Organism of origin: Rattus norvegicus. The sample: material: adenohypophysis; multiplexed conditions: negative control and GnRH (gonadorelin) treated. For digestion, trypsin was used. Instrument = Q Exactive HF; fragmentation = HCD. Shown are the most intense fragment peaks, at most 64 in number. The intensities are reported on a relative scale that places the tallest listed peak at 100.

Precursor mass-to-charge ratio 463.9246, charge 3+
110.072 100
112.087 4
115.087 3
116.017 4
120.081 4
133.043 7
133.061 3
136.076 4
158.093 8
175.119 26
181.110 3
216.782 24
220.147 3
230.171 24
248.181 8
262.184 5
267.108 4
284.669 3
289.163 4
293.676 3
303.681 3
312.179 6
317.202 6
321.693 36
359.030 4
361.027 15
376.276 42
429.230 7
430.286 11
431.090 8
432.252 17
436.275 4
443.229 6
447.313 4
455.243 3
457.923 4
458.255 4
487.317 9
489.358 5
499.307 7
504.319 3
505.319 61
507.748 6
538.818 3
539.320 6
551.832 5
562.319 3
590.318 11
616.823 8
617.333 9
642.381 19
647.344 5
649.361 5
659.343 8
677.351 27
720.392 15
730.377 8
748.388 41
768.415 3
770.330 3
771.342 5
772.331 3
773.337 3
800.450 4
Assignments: y1 +K(tmt) = 376.276; y2 +E = 505.319; y3 +H = 642.381; y3^2+ = 321.693; y5 +SA = 800.450; b1 +(tmt)-S = 317.202; b2 +L = 430.286; b3 +C(cam) = 590.318; b4 +S = 677.351; b5 +A = 748.388; b6^2+ +H = 443.229; b7^2+ +E = 507.748; b4-H2O = 659.343; b5-H2O = 730.377; a3 = 562.319; a5 = 720.392; p-H2O^3+ = 457.923; HE internal = 267.108; H immonium = 110.072; C(cam) immonium = 133.043; whole tag = 230.171; p-H2O^3+ isotope = 458.255
Suggested sequence: (tmt)-SLC(cam)SAHEK(tmt) (99%)
PTMs: a TMT 6/10/11-plex tag on the N-terminus, carbamidomethylation on C3 and a TMT 6/10/11-plex tag on K8; Error: +2.3 ppm; Matched intensity: 63%; Backbone bonds with an ion: 7 of 7; Measured neutral mass: 1388.752 Da